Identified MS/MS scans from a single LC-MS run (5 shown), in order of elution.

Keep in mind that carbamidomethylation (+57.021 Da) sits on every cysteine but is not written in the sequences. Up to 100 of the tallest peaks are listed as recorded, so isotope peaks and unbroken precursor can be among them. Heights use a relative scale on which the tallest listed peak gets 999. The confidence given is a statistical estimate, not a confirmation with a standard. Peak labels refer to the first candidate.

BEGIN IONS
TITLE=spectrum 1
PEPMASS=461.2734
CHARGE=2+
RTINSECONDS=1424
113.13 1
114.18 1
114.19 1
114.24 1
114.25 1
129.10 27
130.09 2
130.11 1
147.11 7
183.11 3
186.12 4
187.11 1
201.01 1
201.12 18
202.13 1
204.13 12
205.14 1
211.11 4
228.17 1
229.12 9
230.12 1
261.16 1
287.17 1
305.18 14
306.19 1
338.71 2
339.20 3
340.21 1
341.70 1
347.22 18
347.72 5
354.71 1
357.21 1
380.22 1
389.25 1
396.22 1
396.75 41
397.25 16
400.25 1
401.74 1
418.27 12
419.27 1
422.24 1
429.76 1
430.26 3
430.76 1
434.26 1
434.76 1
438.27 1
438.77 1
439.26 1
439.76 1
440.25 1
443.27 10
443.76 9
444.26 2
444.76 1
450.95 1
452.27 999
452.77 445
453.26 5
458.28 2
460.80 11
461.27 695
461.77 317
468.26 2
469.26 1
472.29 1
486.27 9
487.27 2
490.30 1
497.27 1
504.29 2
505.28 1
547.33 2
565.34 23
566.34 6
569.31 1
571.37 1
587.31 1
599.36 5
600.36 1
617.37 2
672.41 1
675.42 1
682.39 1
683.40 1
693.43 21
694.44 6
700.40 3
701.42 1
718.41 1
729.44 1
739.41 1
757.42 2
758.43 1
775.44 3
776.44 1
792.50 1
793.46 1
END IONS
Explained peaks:
y1 +K	147.11
y2 +G	204.13
y3 +T	305.18
y4 +I	418.27
y5 +F	565.34
y6 +K	693.43
y6(2+)	347.22
y7 +V	792.50
y7(2+)	396.75
b2 +EV	229.12
b3 +K	357.21
b4 +F	504.29
b5 +I	617.37
b6 +T	718.41
b7 +G	775.44
y1-18	129.10
y1-17	130.09
y2-18	186.12
y2-17	187.11
y3-18	287.17
y4-18	400.25
y5-18	547.33
y6-18	675.42
y6-17(2+)	338.71
b2-18	211.11
b3-18	339.20
b4-18	486.27
b5-18	599.36
b6-18	700.40
b7-18	757.42
a2	201.12
p-18(2+)	452.27
p(2+)	461.27
int. VK	228.17
y1-18 13C	130.11
a2 13C	202.13
y2 13C	205.14
b2 13C	230.12
y3 13C	306.19
b3-18 13C	340.21
y6(2+) 13C	347.72
y7(2+) 13C	397.25
p(2+) 13C	461.77
b4-18 13C	487.27
y5 13C	566.34
b5-18 13C	600.36
y6 13C	694.44
b7-18 13C	758.43
b7 13C	776.44
Rank 1: EVKFITGK, confident

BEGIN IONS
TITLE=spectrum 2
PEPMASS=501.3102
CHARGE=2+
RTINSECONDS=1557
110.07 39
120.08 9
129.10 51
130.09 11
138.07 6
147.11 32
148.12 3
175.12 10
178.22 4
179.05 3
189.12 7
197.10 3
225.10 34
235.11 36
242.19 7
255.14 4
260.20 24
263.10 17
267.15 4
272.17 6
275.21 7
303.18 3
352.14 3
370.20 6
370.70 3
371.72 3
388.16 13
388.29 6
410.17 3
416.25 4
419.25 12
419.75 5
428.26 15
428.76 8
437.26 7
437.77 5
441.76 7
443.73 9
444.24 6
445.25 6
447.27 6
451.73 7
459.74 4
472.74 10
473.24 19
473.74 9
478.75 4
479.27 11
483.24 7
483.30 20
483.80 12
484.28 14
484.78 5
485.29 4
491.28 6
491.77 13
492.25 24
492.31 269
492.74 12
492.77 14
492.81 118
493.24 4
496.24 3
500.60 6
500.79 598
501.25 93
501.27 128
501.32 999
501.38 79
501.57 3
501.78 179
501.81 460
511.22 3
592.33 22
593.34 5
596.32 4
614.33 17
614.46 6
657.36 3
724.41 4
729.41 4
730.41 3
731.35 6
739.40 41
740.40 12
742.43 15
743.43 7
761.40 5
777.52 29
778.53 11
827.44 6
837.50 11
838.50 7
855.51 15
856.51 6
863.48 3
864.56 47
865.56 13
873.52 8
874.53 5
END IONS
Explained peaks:
y1 +K	147.11
y2 +L	260.20
y3 +K	388.29
y5 +LL	614.46
y6 +Y	777.52
y7 +S	864.56
b2 +HS	225.10
b3 +Y	388.16
b5 +LL	614.33
b6 +K	742.43
b6(2+)	371.72
b7 +L	855.51
b7(2+)	428.26
y1-18	129.10
y1-17	130.09
y2-18	242.19
b4-18	483.24
b5-18	596.32
b6-18	724.41
b7-18	837.50
b7-18(2+)	419.25
a2	197.10
p-18(2+)	492.31
imm. H	110.07
y1 13C	148.12
b7-18(2+) 13C	419.75
b7(2+) 13C	428.76
p-18(2+) 13C	492.81
b6 13C	743.43
y6 13C	778.53
b7-18 13C	838.50
b7 13C	856.51
y7 13C	865.56
Rank 1: HSYLLKLK, confident

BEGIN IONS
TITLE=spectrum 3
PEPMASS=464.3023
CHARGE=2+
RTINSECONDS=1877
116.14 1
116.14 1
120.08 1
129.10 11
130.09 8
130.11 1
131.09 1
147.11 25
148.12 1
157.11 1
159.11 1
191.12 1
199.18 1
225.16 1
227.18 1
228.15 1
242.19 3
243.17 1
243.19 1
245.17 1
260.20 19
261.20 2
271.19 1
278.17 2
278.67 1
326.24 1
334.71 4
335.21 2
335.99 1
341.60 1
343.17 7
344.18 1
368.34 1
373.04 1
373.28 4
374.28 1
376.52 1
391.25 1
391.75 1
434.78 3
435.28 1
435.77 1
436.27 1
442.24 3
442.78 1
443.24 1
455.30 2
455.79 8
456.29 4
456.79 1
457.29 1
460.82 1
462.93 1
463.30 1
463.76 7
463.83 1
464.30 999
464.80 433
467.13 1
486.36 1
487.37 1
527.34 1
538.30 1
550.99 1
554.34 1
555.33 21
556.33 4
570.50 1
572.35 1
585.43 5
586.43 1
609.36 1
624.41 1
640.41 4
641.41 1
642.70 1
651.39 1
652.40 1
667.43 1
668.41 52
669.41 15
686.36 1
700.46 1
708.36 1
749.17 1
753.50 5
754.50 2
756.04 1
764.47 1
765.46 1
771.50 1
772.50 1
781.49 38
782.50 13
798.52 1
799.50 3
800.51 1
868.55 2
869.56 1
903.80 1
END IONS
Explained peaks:
y1 +K	147.11
y2 +L	260.20
y3 +L	373.28
y4 +L	486.36
y5 +V	585.43
y6 +D	700.46
y7 +A	771.50
b2 +RA	228.15
b3 +D	343.17
b4 +V	442.24
b5 +L	555.33
b5(2+)	278.17
b6 +L	668.41
b6(2+)	334.71
b7 +L	781.49
b7(2+)	391.25
y1-18	129.10
y1-17	130.09
y2-18	242.19
y2-17	243.17
b5-17	538.30
b6-17	651.39
b7-17	764.47
a6	640.41
a7	753.50
p-18(2+)	455.30
p-17(2+)	455.79
p(2+)	464.30
int. LL-28	199.18
int. LL	227.18
int. VLL	326.24
y1-18 13C	130.11
y1-17 13C	131.09
y1 13C	148.12
y2-18 13C	243.19
y2 13C	261.20
b5(2+) 13C	278.67
b6(2+) 13C	335.21
b3 13C	344.18
y3 13C	374.28
b7(2+) 13C	391.75
b4 13C	443.24
p-17(2+) 13C	456.29
p-17(2+) 13C2	456.79
p-17(2+) 13C3	457.29
p(2+) 13C	464.80
y4 13C	487.37
b5 13C	556.33
y5 13C	586.43
a6 13C	641.41
b6 13C	669.41
a7 13C	754.50
b7-17 13C	765.46
y7 13C	772.50
b7 13C	782.50
Rank 1: RADVLLLK, confident

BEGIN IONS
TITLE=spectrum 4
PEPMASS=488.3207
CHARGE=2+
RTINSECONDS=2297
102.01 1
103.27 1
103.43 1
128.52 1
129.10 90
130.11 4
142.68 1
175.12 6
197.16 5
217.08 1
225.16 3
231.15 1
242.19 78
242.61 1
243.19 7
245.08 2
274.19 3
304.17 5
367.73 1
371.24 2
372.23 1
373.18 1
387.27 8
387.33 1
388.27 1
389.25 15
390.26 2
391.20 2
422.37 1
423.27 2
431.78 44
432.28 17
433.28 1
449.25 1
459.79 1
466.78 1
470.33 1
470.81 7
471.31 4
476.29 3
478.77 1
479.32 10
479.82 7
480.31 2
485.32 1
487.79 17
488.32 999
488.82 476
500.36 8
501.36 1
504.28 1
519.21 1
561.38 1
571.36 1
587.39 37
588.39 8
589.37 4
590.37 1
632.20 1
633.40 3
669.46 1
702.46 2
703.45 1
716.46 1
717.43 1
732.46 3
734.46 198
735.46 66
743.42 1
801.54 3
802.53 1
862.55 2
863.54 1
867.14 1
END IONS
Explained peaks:
y1 +R	175.12
y2 +V	274.19
y3 +I	387.27
y4 +I	500.36
y5 +S	587.39
y6 +F	734.46
y6(2+)	367.73
y7 +K	862.55
y7(2+)	431.78
b2 +LK	242.19
b3 +F	389.25
b4 +S	476.29
b5 +I	589.37
b6 +I	702.46
y6-17	717.43
y7-17(2+)	423.27
b2-17	225.16
b3-18	371.24
b3-17	372.23
b5-18	571.36
p-18(2+)	479.32
p(2+)	488.32
b2 13C	243.19
y3 13C	388.27
b3 13C	390.26
y7(2+) 13C	432.28
p-18(2+) 13C	479.82
p(2+) 13C	488.82
y4 13C	501.36
y5 13C	588.39
b5 13C	590.37
b6 13C	703.45
y6 13C	735.46
Rank 1: LKFSIIVR, confident

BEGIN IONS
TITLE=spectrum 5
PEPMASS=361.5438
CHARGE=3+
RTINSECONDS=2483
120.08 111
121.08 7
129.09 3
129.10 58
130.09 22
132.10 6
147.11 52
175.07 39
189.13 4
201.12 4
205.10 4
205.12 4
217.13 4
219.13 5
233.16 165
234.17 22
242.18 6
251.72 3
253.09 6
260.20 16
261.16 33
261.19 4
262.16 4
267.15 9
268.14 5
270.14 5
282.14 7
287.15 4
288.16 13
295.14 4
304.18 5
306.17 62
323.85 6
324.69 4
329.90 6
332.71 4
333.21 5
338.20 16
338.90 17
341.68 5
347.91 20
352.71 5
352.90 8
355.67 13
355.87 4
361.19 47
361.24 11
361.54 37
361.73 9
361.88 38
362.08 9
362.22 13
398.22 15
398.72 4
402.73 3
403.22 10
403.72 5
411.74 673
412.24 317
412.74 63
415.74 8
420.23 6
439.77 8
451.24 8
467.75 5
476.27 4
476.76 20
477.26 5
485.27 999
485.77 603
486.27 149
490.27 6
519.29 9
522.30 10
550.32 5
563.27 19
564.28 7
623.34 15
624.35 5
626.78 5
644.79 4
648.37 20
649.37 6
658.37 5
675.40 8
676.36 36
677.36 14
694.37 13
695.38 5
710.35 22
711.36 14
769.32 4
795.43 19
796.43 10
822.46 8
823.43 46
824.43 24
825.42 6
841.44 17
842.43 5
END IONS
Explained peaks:
y1 +K	147.11
y2 +L	260.20
y3 +C	420.23
y4 +V	519.29
y5 +R	675.40
y5(2+)	338.20
y6 +F	822.46
y6(2+)	411.74
y7(2+) +F	485.27
y7(3+)	323.85
b2 +LF	261.16
b6	823.43
y1-18	129.10
y1-17	130.09
y2-18	242.18
y5-17	658.37
y6-17(2+)	403.22
y7-17(2+)	476.76
a2	233.16
a6	795.43
p-17(3+)	355.87
p(3+)	361.54
int. FF-28	267.15
int. FF	295.14
int. FR	304.18
int. FFR	451.24
int. FFRV	550.32
int. FRVC	563.27
imm. F	120.08
imm. F 13C	121.08
a2 13C	234.17
b2 13C	262.16
p(3+) 13C	361.88
y6-17(2+) 13C	403.72
y6(2+) 13C	412.24
y6(2+) 13C2	412.74
y7-17(2+) 13C	477.26
y7(2+) 13C	485.77
y7(2+) 13C2	486.27
int. FRVC 13C	564.28
a6 13C	796.43
b6 13C	824.43
b6 13C2	825.42
Rank 1: LFFRVCLK, confident

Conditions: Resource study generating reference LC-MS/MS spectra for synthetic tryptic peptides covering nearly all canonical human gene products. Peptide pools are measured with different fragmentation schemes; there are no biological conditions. Sample details: run type: standard. The fragmentation method was HCD. These are synthetic peptides, not a digest.